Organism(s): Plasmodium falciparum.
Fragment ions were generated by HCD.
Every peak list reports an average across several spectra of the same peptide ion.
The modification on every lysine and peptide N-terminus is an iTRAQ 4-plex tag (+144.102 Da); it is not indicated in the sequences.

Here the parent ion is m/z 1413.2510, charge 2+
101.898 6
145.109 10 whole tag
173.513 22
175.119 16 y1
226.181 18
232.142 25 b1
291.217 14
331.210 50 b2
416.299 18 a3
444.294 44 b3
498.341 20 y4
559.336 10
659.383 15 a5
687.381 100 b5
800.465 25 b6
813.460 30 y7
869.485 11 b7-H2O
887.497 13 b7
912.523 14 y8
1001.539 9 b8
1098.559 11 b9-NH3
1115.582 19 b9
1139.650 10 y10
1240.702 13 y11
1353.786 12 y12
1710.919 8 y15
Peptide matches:
* SVLNELSNNPEMLTNLVSNNPILR	firm, 99%
Modified residues: only the fixed ones; Monoisotopic mass: 2824.4875 Da; Order not shown by the fragments: N4-E5, P10-M12, N15-L16, S18-N20, P21-L23